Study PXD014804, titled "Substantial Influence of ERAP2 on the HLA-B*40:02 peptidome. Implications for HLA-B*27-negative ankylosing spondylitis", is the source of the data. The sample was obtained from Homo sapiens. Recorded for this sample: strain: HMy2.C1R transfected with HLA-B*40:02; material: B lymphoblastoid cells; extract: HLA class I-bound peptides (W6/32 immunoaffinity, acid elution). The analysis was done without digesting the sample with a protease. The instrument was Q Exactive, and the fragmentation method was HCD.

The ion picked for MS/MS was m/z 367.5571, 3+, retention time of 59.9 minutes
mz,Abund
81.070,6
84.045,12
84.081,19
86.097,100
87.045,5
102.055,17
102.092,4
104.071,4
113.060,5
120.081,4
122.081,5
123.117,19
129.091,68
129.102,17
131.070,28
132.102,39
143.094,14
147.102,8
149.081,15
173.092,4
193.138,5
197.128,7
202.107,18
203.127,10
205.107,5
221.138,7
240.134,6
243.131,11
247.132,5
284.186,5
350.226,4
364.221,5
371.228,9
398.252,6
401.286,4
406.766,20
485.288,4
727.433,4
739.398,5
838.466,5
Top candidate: KEIKEVIEL
P(correct): 90%
Next best: none
Elemental formula: C50H89N11O16 | Theoretical neutral mass: 1099.6489 Da | Error: +0.5 ppm | Observed mass: 1099.649 Da
Fragment annotation: imm(L/I) (86.097), y1 (132.102), imm(K-NH3) (84.081), imm(E) (102.055), imm(E-H2O) (84.045), y2-H2O (243.131), b3 (371.228), b2-H2O (240.134), b6++ (364.221), b6 (727.433), b8++ (485.288)